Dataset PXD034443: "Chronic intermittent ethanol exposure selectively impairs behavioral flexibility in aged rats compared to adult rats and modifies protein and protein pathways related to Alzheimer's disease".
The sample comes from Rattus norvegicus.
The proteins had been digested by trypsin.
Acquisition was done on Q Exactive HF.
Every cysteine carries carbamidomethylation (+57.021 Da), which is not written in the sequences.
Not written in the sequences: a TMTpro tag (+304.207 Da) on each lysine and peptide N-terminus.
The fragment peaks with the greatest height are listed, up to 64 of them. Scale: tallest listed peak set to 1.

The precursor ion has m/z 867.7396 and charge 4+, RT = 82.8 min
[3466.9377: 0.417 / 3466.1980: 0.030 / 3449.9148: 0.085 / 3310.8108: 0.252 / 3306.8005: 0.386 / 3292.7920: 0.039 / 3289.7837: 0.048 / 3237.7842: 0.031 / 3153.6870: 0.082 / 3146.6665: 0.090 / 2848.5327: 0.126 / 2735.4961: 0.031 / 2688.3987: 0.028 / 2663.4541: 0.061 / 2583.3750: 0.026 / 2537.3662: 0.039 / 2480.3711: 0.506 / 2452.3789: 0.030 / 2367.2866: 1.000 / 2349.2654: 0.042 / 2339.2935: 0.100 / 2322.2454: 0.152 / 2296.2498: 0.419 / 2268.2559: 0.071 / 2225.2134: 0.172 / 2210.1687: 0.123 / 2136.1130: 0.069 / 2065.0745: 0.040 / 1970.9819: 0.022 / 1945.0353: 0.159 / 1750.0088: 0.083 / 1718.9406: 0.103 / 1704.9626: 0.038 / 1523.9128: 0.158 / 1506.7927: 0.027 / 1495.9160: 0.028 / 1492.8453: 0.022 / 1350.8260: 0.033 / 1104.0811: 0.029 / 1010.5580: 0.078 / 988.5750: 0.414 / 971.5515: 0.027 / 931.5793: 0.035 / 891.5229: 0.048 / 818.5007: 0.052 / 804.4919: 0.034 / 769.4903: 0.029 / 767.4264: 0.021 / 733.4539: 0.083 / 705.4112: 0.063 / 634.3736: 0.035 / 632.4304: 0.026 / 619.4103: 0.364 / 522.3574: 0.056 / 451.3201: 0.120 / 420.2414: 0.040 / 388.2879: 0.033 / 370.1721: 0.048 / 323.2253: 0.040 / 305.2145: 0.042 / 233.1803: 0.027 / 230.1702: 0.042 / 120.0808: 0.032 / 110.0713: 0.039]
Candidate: DTIALLCKPEPELNAAIPSANPAK and a sodium ion in place of a proton (+21.982 Da), position not fixed by the fragments (very likely)
Protein's organism: Rattus norvegicus
Neutral mass: 3466.929 Da
Fragment annotation: [(305.2145, "intact tag"), (370.1721, "int(PSAN)"), (420.2414, "b1"), (451.3201, "y1"), (522.3574, "y2"), (619.4103, "y3"), (634.3736, "b3"), (705.4112, "b4"), (733.4539, "y4"), (804.4919, "y5"), (818.5007, "b5"), (891.5229, "y6"), (931.5793, "b6"), (971.5515, "y7-17"), (988.5750, "y7"), (1495.9160, "a8"), (1523.9128, "b8"), (1718.9406, "y14"), (1750.0088, "b10"), (1945.0353, "y16"), (2225.2134, "b14"), (2268.2559, "a15"), (2296.2498, "b15"), (2339.2935, "a16"), (2349.2654, "b16-18"), (2367.2866, "b16"), (2452.3789, "a17"), (2480.3711, "b17"), (2537.3662, "y18"), (2735.4961, "b20")]